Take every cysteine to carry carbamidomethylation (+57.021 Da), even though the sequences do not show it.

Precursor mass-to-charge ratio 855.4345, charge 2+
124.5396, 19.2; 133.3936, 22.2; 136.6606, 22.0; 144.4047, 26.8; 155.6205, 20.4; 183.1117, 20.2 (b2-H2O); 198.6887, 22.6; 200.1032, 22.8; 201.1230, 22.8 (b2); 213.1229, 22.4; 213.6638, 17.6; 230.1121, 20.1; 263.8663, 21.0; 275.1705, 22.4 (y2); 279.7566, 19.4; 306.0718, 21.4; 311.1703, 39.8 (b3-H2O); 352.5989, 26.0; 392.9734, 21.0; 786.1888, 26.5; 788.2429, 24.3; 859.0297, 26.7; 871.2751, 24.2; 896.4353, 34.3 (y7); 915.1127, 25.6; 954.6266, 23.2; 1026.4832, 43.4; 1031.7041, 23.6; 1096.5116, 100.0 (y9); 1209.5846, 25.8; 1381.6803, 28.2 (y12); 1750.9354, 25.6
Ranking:
1. VTQATLAEYEETVQK [fairly confident]
Formula: C74H120N18O28 | Theoretical neutral mass: 1708.8519 Da | Error: +1.5 ppm | Share of listed intensity explained: 31% | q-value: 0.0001 | Protein's organism: Sparus aurata

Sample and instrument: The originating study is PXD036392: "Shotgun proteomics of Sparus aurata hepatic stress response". Sample species: Sparus aurata. Sample conditions: material: liver; trial: hypoxia; time: 48 h. For digestion, trypsin was used. Measurements were performed with Q Exactive as the instrument.